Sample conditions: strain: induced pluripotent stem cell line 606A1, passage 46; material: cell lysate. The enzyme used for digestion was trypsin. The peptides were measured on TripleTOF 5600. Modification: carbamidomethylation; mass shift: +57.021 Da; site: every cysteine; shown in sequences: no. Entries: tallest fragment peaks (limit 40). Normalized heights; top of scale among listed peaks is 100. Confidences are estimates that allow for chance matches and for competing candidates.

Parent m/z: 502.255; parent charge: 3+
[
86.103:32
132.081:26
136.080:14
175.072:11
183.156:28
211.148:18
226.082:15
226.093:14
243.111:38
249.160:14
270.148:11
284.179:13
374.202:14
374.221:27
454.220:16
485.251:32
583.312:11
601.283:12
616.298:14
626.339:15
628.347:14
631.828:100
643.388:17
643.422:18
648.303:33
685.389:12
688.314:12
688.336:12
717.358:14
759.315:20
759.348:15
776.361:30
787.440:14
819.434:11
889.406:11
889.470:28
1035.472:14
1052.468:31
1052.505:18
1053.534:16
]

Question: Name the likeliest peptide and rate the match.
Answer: NQPIYIQYSNHK
Confidence in the match: confident, 99%

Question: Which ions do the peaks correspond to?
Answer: y4 485.251; y5 +Y 648.303; y6 +Q 776.361; y7 +I 889.470; y8 +Y 1052.505; y9^2 +I 583.312; y10^2 +P 631.828; b2 +NQ 243.111; b5 +PIY 616.298; y6-NH3 759.348; y8-NH3 1035.472; b2-NH3 226.082